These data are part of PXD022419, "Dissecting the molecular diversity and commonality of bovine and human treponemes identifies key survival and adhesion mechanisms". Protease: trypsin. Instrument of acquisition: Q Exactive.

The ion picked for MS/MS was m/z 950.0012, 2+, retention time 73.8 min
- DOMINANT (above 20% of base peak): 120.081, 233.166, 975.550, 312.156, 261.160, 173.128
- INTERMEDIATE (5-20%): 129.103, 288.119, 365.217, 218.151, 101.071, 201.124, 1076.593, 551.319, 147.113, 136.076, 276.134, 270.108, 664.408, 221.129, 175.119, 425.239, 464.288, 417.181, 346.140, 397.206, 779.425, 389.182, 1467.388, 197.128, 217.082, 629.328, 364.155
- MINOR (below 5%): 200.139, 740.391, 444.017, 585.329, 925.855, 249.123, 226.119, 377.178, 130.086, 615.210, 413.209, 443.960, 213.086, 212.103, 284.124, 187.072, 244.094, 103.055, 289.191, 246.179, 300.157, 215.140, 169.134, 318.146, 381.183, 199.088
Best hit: FIADTFQTPVDLSVFAK 99%
Modifications: none
Calculated mass: 1897.9826 Da
Error: +2.8 ppm
Bonds covered: 10 of 16
From protein: Uncharacterized protein (HMPREF9195_00343, A0AA87NT55)
Neutral mass: 1897.988 Da
Peak identities: {"y1": 147.113, "y2": 218.151, "y3": 365.217, "y4": 464.288, "y5": 551.319, "y6": 664.408, "y7": 779.425, "y9": 975.550, "y10": 1076.593, "b2": 261.160, "y1-H2O": 129.103, "y1-NH3": 130.086, "y2-H2O": 200.139, "y2-NH3": 201.124, "a2": 233.166, "internal-PV-CO": 169.134, "internal-AD": 187.072, "internal-PV": 197.128, "internal-DT": 217.082, "internal-TF-CO": 221.129, "internal-TF": 249.123, "internal-ADT-H2O": 270.108, "internal-FQ": 276.134, "internal-ADT": 288.119, "internal-IAD": 300.157, "internal-PVD": 312.156, "internal-PVDL": 425.239, "imm. Q": 101.071, "imm. F": 120.081}